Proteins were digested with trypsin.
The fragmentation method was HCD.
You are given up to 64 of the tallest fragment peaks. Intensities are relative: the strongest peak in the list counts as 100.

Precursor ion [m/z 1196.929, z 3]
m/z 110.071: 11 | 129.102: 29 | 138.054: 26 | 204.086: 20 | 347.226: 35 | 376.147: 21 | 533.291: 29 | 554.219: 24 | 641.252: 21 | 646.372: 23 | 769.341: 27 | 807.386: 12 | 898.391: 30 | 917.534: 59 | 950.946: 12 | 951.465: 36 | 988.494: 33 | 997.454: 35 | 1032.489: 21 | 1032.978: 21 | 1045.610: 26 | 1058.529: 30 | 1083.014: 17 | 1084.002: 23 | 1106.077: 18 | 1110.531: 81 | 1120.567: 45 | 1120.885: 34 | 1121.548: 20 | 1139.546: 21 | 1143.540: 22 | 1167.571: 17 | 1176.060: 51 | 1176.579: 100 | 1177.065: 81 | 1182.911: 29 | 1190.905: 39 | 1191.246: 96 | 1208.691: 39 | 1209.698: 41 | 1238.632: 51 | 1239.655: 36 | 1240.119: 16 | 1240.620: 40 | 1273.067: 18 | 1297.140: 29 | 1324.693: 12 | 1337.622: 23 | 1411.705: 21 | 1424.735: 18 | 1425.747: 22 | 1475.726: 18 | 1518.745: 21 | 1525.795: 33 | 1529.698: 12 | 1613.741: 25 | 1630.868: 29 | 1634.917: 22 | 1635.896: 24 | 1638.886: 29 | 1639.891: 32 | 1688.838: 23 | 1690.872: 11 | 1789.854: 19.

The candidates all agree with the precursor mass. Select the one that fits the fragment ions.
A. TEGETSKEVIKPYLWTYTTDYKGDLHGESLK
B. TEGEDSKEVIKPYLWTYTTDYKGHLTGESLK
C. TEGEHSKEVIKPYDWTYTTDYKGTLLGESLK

Chosen: C (TEGEHSKEVIKPYDWTYTTDYKGTLLGESLK).

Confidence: firm
Annotation: immonium H = 110.071, y1-H2O = 129.102, y3 = 347.226, internal PYD = 376.147, y5 = 533.291, b5 = 554.219, b6 = 641.252, y6 = 646.372, b7 = 769.341, b14^2+ = 807.386, b8 = 898.391, y9 = 917.534, b16^2+ = 950.946, y17^2+ = 988.494, b9 = 997.454, b17^2+ = 1032.489, y10 = 1045.610, b18^2+ = 1083.014, b10 = 1110.531, y20-NH3^2+ = 1167.571, y20^2+ = 1176.060, parent-H2O^3+ = 1190.905, parent-NH3^3+ = 1191.246, y11 = 1208.691, y11 13C = 1209.698, b11 = 1238.632, y21^2+ = 1240.119, y21^2+ 13C = 1240.620, y14 = 1525.795